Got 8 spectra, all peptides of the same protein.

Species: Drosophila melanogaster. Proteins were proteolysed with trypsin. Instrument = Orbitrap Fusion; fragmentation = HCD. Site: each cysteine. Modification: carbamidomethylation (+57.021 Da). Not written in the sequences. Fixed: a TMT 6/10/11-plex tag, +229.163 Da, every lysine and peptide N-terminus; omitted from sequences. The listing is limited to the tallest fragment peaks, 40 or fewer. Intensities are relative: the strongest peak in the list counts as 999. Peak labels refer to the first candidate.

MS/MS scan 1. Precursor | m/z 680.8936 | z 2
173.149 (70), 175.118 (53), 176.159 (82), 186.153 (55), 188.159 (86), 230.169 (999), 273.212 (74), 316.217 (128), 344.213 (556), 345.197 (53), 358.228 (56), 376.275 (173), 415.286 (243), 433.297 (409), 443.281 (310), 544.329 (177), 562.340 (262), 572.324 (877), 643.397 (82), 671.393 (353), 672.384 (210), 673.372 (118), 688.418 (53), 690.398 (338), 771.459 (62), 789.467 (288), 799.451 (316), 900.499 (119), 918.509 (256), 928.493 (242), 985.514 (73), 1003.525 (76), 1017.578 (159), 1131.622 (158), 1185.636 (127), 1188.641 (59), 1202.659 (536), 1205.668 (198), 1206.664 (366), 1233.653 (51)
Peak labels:
230.169,intact tag
316.217,a1
344.213,b1
376.275,y1
415.286,a2
433.297,y2
443.281,b2
544.329,a3
562.340,y3
572.324,b3
643.397,a4
671.393,b4
672.384,precursor-NH3++
673.372,y4-NH3
690.398,y4
771.459,y5-H2O
789.467,y5
799.451,b5
900.499,y6-H2O
918.509,y6
928.493,b6
985.514,b7
1017.578,y7
Match: NVEVQEGK
Confidence: 99%

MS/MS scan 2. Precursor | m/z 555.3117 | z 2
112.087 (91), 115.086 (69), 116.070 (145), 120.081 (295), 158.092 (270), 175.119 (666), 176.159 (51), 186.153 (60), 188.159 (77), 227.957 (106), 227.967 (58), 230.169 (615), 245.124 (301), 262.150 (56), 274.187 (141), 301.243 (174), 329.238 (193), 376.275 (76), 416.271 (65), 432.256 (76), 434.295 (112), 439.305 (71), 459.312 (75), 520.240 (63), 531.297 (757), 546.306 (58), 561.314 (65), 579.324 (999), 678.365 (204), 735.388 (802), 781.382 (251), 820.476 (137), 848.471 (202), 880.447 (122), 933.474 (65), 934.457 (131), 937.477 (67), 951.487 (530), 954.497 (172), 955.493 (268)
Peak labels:
112.087,imm. R-NH3
120.081,imm. F
158.092,y1-NH3
175.119,y1
230.169,intact tag
245.124,y2-NH3
262.150,y2
301.243,a1
329.238,b1
416.271,b2
432.256,y4
531.297,b3
546.306,precursor-H2O++
561.314,y5-H2O
579.324,y5
678.365,b4
735.388,b5
781.382,y7
820.476,a6
848.471,b6
Match: VSDFGLSR
Confidence: 99%

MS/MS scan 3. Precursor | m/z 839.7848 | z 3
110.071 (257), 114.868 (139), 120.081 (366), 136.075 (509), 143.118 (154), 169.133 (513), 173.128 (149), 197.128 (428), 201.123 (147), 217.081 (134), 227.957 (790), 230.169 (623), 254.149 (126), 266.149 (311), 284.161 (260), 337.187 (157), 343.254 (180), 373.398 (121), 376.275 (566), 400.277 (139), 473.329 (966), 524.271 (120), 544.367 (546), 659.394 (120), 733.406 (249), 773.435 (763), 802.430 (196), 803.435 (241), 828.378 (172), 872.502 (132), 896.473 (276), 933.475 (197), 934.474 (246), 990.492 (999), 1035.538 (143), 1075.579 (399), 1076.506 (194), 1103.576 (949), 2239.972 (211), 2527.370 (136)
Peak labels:
169.133,PV-CO internal
173.128,TV-CO internal
197.128,PV internal
201.123,TV internal
217.081,SE internal
230.169,intact tag
266.149,PVS-H2O internal
284.161,PVS internal
343.254,b1
376.275,y1
400.277,b2
473.329,y2
544.367,y3
659.394,y4
773.435,y6
802.430,b5
872.502,y7
933.475,b6
990.492,b7
1075.579,a8
1103.576,b8
Match: IGWSEMGIPVSASTVGGDAPK
Confidence: 99%

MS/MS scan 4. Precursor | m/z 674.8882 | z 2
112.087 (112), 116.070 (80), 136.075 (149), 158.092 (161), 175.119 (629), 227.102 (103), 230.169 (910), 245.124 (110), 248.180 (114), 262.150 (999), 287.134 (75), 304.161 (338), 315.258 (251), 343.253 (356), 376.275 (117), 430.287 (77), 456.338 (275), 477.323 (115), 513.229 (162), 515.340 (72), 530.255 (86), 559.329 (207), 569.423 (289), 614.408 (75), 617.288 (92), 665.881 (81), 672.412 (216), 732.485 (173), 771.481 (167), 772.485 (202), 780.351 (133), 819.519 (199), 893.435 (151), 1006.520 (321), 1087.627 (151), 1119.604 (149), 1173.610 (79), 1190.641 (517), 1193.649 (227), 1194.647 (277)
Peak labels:
112.087,imm. R-NH3
136.075,imm. Y
158.092,y1-NH3
175.119,y1
227.102,PE internal
230.169,intact tag
287.134,y2-NH3
304.161,y2
315.258,a1
343.253,b1
456.338,b2
513.229,y4-NH3
530.255,y4
569.423,b3
617.288,y5
665.881,precursor-H2O++
732.485,b4
780.351,y6
819.519,b5
893.435,y7
1006.520,y8
Match: LLLYSPEER
Confidence: 99%

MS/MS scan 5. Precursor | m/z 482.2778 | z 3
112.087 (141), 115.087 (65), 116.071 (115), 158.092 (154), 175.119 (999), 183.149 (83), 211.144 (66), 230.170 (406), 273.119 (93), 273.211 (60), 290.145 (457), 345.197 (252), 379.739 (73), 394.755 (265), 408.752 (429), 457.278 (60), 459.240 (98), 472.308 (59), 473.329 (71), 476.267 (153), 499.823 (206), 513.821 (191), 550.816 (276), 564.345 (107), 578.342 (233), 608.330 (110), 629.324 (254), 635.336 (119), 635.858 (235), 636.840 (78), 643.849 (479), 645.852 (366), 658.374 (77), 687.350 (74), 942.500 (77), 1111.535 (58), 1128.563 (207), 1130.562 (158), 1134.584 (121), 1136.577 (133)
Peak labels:
112.087,imm. R-NH3
158.092,y1-NH3
175.119,y1
183.149,PL-CO internal
211.144,PL internal
230.170,intact tag
273.119,y2-NH3
290.145,y2
345.197,b1
408.752,b3++
457.278,b4++
459.240,b2
472.308,NK internal
513.821,b5++
550.816,y7++
578.342,b6++
629.324,y5
635.858,b7++
Match: DNKPLEDR
Confidence: 99%

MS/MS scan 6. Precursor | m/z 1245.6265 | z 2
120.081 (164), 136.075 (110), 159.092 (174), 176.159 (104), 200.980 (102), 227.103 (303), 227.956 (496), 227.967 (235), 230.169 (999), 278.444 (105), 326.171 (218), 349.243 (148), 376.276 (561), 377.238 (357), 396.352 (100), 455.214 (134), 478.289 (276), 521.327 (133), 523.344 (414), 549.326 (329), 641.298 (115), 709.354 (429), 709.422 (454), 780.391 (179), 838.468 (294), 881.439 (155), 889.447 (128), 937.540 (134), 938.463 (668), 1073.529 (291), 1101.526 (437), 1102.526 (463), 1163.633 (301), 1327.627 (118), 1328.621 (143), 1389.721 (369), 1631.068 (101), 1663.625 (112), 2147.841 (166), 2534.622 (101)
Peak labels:
120.081,imm. F
136.075,imm. Y
159.092,imm. W
227.103,PE internal
230.169,intact tag
326.171,PEV internal
349.243,a1
376.276,y1
377.238,b1
455.214,EPEV internal
478.289,b2
521.327,a3
523.344,y2
549.326,b3
641.298,PEVEW internal
709.354,b4
709.422,y3
780.391,b5
838.468,y4
881.439,b6
937.540,y5
938.463,b7
1073.529,a8
1101.526,b8
1102.526,b8 13C
1163.633,y7
1327.627,b10
1328.621,b10 13C
1389.721,y9
Match: FTACATGYPEPEVEWFK
Confidence: 99%

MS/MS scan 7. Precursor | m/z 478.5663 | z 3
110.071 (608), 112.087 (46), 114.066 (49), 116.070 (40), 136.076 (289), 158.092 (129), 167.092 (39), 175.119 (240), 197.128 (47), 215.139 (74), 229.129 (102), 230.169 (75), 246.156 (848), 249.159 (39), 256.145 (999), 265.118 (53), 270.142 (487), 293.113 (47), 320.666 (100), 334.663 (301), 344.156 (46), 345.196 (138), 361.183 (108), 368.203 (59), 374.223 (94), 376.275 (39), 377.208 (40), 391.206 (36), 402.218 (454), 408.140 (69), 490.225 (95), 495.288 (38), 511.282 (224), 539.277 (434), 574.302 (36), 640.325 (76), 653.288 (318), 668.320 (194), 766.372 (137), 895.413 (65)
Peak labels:
110.071,imm. H
112.087,imm. R-NH3
136.076,imm. Y
158.092,y1-NH3
175.119,y1
229.129,y2-NH3
230.169,intact tag
246.156,y2
265.118,YE-CO internal
270.142,b3++
293.113,YE internal
334.663,b4++
344.156,y3-NH3
345.196,b1
361.183,y3
374.223,a2
391.206,b5++
402.218,b2
408.140,YED internal
490.225,y4
511.282,a3
539.277,b3
640.325,a4
653.288,y5
668.320,b4
766.372,y6
895.413,y7
Match: DGHEIYEDAR
Confidence: 99%

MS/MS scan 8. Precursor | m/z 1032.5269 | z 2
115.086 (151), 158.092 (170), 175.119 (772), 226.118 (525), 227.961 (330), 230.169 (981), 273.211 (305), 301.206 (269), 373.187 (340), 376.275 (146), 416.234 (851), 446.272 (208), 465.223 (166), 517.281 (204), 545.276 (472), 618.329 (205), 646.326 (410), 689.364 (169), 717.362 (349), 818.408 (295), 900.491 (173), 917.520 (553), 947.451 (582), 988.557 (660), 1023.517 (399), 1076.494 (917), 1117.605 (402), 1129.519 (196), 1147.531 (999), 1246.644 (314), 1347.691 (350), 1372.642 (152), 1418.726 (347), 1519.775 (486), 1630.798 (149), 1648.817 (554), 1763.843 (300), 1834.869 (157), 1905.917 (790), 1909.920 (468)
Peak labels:
158.092,y1-NH3
175.119,y1
226.118,PQ internal
230.169,intact tag
273.211,a1
301.206,b1
373.187,PQF internal
416.234,b2
446.272,y4
517.281,a3
545.276,b3
618.329,a4
646.326,b4
689.364,a5
717.362,b5
818.408,b6
900.491,y8-NH3
917.520,y8
947.451,b7
988.557,y9
1023.517,precursor-H2O++
1076.494,b8
1117.605,y10
1129.519,b9-H2O
1147.531,b9
1246.644,y11
1347.691,y12
1372.642,b11
1418.726,y13
1519.775,y14
1630.798,y15-H2O
1648.817,y15
1763.843,y16
Match: ADETATEEAPQFVSALR
Confidence: 99%

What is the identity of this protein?
Protein Obscurin (Obsc, A8DYP0).